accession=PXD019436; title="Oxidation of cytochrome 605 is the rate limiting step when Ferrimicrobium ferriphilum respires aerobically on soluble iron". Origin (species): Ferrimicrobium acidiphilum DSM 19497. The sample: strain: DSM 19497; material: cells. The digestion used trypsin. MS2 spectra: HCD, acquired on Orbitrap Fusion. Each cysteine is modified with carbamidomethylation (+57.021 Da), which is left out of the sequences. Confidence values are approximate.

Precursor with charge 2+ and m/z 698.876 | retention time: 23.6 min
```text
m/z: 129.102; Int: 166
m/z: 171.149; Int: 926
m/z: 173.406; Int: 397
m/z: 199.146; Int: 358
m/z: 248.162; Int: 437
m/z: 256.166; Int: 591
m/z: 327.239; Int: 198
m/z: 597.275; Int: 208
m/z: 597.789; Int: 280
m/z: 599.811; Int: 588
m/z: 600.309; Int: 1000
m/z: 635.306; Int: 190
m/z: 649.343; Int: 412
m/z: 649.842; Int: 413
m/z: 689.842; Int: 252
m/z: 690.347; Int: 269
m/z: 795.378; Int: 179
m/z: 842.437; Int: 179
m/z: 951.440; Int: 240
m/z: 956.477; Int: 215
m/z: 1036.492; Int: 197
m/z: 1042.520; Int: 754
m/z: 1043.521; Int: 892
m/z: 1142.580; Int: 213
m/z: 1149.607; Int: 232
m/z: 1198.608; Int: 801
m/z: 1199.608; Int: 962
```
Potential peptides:
1. VVGVSDDHNLITK	99%
Elemental formula: C60H101N17O21 | Monoisotopic mass: 1395.7358 Da | Share of listed intensity explained: 67% | Bonds covered: 6 of 12 | Protein match: Sugar phosphatase YidA (yidA1, A0A0D8FTR8) | Precursor neutral mass: 1395.737 Da | Residues the ladder does not order: S5-L10, T12-K13
What each peak is: 1199.608 y11 13C; 171.149 a2; 1043.521 y9 13C; 1198.608 y11; 1042.520 y9; 256.166 b3; 599.811 y11++; 248.162 y2; 649.842 y12++ 13C; 649.343 y12++; 199.146 b2; 1149.607 b11; 1036.492 b10; 129.102 y1-H2O